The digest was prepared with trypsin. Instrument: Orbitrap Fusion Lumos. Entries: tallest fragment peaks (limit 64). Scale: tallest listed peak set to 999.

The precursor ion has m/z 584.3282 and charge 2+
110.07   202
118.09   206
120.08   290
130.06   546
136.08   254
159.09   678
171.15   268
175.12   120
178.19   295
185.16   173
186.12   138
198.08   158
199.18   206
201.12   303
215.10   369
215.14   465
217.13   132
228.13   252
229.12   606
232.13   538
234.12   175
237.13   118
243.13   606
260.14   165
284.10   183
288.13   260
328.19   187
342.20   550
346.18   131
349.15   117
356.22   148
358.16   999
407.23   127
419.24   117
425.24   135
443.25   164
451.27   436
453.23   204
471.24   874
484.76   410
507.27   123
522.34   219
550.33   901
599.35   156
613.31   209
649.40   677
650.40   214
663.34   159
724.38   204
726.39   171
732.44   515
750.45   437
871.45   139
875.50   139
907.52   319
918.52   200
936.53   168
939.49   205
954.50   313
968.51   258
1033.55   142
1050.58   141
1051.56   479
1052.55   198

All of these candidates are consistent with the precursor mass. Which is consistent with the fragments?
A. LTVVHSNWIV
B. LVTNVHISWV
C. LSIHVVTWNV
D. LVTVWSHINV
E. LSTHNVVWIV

C: LSIHVVTWNV. Totals of matched b and y ions: 4 for A, 2 for B, 9 for C, 5 for D and 3 for E.

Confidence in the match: high
What each peak is:
m/z 118.09: y1
m/z 232.13: y2
m/z 201.12: b2
m/z 451.27: b4
m/z 550.33: b5
m/z 649.40: b6
m/z 750.45: b7
m/z 936.53: b8
m/z 1050.58: b9
m/z 215.10: y2-NH3
m/z 732.44: b7-H2O
m/z 918.52: b8-H2O
m/z 1033.55: b9-NH3
m/z 522.34: a5
m/z 110.07: imm H
m/z 159.09: imm W